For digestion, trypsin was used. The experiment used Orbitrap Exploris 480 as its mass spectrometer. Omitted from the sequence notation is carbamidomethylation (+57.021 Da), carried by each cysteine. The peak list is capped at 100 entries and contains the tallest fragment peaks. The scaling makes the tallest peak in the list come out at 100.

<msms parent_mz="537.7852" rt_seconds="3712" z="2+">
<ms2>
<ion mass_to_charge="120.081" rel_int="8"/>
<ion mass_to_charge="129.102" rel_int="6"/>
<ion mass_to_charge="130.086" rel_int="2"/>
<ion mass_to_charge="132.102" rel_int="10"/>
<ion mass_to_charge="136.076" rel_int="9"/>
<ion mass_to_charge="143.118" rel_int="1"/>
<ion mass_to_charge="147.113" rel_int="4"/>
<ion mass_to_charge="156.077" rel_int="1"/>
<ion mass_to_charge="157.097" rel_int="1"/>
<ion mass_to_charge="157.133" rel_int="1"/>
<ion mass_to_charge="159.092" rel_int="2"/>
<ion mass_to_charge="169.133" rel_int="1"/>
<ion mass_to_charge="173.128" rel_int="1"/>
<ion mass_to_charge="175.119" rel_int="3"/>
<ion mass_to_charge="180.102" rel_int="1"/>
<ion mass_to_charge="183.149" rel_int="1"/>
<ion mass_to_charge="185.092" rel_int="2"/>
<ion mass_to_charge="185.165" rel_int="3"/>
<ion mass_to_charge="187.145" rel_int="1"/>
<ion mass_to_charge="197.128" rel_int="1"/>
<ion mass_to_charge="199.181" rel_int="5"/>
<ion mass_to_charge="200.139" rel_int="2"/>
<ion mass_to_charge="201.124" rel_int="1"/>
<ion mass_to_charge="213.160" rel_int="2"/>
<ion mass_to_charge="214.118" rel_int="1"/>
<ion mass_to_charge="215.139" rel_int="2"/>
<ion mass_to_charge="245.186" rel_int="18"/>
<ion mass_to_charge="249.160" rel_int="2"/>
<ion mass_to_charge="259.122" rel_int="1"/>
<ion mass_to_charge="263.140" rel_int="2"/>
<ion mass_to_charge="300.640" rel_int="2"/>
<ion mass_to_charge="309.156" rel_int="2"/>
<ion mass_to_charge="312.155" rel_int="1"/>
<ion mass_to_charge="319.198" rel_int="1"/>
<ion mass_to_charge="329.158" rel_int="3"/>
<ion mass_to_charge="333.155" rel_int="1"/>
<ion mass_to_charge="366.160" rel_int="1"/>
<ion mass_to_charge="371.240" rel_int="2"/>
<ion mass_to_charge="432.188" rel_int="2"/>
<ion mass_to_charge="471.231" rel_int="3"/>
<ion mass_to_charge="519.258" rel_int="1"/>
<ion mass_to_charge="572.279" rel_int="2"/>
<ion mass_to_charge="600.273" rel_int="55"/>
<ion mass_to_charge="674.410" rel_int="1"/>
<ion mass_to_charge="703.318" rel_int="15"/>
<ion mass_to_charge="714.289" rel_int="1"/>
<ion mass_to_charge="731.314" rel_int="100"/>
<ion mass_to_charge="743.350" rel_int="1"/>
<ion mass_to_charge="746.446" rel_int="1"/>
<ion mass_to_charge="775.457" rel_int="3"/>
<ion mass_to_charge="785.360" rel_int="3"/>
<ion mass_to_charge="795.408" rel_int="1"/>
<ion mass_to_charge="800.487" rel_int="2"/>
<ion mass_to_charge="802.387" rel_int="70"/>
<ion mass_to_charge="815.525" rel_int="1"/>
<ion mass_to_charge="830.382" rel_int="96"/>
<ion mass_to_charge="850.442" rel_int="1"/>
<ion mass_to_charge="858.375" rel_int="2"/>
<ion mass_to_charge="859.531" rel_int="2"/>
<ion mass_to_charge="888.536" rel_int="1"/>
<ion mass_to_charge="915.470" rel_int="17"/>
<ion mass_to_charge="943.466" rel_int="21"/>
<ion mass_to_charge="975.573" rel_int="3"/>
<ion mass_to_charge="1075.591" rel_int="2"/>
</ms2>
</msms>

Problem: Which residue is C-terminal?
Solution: That is leucine or isoleucine (L/I).

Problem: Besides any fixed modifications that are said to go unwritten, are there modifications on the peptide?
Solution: No, none.

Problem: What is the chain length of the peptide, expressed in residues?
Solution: It contains 10 residues.

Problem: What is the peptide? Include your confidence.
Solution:
#1 RGDAAEMVLI (prob. 0.99)

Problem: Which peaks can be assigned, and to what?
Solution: y1 at 132.102, y2 at 245.186, b3 at 329.158, b5 at 471.231, b6 at 600.273, b6^2 at 300.640, b7 at 731.314, b7^2 at 366.160, b8 at 830.382, b9 at 943.466, b7-NH3 at 714.289, a6 at 572.279, a7 at 703.318, a8 at 802.387, a9 at 915.470, internal VL-CO at 185.165, internal VL at 213.160

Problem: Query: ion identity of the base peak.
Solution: That's b7 at m/z 731.314, in other words the first 7 residues (RGDAAEM), charge 1+.

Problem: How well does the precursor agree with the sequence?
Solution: Since the calculated m/z is 537.7842, the error works out to +1.8 ppm.